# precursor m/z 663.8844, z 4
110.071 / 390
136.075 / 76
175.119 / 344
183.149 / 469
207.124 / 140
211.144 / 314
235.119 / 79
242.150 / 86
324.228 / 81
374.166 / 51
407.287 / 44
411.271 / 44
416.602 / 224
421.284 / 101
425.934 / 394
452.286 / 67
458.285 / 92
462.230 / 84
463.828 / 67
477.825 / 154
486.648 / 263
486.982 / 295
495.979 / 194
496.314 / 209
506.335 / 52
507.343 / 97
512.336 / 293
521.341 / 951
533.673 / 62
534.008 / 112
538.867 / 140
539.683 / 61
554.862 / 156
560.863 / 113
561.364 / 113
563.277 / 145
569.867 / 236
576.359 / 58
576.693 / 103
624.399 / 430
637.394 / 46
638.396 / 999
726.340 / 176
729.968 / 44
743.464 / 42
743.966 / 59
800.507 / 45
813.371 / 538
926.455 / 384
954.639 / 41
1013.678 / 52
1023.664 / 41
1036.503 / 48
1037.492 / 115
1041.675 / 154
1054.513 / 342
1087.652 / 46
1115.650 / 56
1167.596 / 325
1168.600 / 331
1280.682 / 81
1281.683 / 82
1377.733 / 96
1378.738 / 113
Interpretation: [+304.2071]-RIPGLLSPHPLLQLSYTATDR
How sure: very strong
Modifications: a TMTpro tag on the N-terminus; Chemical formula: C114[13C]7H199N31[15N]2O33; Mass error: +0.1 ppm; Explained intensity: 82%; Bond coverage: 14 of 20; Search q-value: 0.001; Protein match: Fatty acid synthase (FASN, P49327); Residues: 1255-1275; Observed mass: 2651.508 Da; Peptide ends: one end was not made by the enzyme; Residues the ladder does not order: R1-L5, A18-D20
Interpreted peaks:
110.071 H immonium
136.075 Y immonium
175.119 y1
183.149 int(IP-CO)
207.124 int(PH-CO)
211.144 int(IP)
235.119 int(PH)
242.150 int(LQ)
324.228 int(PLL)
374.166 y3-NH3
421.284 b5²⁺
425.934 b9³⁺
452.286 int(PLLQ)
458.285 b10³⁺
462.230 y4
477.825 b6²⁺
495.979 b11³⁺
496.314 b11³⁺ M+1
512.336 b7-H2O²⁺
521.341 b7²⁺
533.673 b12³⁺
534.008 b12³⁺ M+1
560.863 b8-H2O²⁺
561.364 b8-H2O²⁺ M+1
563.277 y5
569.867 b8²⁺
576.359 b13³⁺
576.693 b13³⁺ M+1
638.396 b9²⁺
726.340 y6
743.464 b11²⁺
743.966 b11²⁺ M+1
813.371 y7
926.455 y8
954.639 b6
1013.678 a7
1023.664 b7-H2O
1036.503 y9-H2O
1037.492 y9-NH3
1041.675 b7
1054.513 y9
1167.596 y10
1168.600 y10 M+1
1280.682 y11
1281.683 y11 M+1
1377.733 y12
1378.738 y12 M+1

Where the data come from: The sample material stems from Homo sapiens. The sample was digested using trypsin. The method of fragmentation was HCD.